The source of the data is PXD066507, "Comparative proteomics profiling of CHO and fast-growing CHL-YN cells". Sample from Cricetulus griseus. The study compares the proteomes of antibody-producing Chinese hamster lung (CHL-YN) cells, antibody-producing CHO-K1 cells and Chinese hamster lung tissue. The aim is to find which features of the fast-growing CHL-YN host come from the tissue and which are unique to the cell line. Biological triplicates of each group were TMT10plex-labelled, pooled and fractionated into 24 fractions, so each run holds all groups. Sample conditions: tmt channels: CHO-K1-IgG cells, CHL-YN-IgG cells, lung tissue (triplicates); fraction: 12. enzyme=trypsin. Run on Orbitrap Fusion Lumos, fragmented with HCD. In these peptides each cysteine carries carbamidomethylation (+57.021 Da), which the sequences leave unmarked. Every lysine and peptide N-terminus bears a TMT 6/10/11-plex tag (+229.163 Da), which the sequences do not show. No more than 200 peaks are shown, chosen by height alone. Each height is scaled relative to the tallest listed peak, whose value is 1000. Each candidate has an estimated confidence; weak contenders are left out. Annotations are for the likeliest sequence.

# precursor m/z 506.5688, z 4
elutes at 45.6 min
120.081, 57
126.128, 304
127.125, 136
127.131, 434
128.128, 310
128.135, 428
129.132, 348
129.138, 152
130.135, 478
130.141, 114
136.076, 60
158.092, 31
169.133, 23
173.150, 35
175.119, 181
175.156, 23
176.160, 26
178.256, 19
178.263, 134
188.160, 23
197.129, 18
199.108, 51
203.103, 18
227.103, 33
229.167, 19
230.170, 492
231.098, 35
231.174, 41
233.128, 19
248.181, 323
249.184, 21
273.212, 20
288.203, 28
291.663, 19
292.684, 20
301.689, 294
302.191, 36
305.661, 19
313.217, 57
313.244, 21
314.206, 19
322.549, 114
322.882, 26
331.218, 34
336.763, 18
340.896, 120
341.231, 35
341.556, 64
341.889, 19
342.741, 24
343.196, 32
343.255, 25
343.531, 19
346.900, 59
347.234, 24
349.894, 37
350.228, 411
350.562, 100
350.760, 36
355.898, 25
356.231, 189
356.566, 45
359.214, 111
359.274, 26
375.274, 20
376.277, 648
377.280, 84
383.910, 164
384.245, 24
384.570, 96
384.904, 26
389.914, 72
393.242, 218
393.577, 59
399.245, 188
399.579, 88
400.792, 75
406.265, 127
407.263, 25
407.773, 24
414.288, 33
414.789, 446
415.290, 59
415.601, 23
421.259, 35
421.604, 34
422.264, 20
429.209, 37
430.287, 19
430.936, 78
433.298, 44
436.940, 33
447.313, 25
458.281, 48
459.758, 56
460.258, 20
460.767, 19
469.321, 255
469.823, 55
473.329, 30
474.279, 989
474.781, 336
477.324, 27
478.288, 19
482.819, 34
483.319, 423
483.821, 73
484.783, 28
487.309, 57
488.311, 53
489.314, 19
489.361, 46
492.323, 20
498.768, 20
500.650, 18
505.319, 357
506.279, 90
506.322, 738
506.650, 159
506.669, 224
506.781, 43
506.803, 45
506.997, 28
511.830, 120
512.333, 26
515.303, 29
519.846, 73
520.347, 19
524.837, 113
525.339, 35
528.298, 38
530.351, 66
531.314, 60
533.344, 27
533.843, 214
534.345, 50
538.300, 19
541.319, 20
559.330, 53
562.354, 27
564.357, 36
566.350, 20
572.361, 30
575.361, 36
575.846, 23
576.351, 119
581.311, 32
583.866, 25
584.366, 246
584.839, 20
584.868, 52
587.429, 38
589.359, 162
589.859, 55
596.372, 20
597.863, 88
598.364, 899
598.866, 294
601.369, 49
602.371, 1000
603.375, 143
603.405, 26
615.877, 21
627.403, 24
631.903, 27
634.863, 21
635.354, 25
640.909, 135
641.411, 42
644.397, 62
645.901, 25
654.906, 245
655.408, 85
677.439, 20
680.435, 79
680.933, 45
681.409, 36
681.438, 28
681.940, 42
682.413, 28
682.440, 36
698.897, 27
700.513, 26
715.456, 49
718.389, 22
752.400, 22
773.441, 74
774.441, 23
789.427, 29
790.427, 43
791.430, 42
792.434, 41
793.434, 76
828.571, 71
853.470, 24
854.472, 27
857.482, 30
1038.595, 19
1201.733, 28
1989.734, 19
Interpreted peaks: 126.128 tag reporter | 127.125 tag reporter | 127.131 tag reporter | 128.128 tag reporter | 128.135 tag reporter | 129.132 tag reporter | 129.138 tag reporter | 130.135 tag reporter | 130.141 tag reporter | 199.108 internal-PE-CO | 203.103 internal-TE-CO | 227.103 internal-PE | 230.170 whole tag | 231.098 internal-TE | 231.174 whole tag M+1 | 292.684 y3-H2O^2 | 301.689 y3^2 | 302.191 y3^2 M+1 | 322.549 b4^3 | 322.882 b4^3 M+1 | 350.760 b2^2 | 356.231 b5^3 | 356.566 b5^3 M+1 | 376.277 y1 | 377.280 y1 M+1 | 399.245 b6^3 | 399.579 b6^3 M+1 | 406.265 y5-NH3^2 | 414.789 b3^2 | 415.290 b3^2 M+1 | 436.940 b7^3 | 483.319 b4^2 | 483.821 b4^2 M+1 | 487.309 y2-H2O | 524.837 b5-H2O^2 | 525.339 b5-H2O^2 M+1 | 533.843 b5^2 | 534.345 b5^2 M+1 | 584.366 y3-H2O | 587.429 b1 | 589.359 b6-H2O^2 | 589.859 b6-H2O^2 M+1 | 598.364 b6^2 | 598.866 b6^2 M+1 | 602.371 y3 | 603.375 y3 M+1 | 645.901 b7-H2O^2 | 654.906 b7^2 | 655.408 b7^2 M+1 | 700.513 b2 | 715.456 y4 | 828.571 b3
Peptide call: KLQHTELLPEK
Confidence: high, 99%
Modifications: only the fixed ones | Mass error: +0.7 ppm | Intensity explained: 51% | Bond coverage: 9 of 10 | Order not shown by the fragments: P9-E10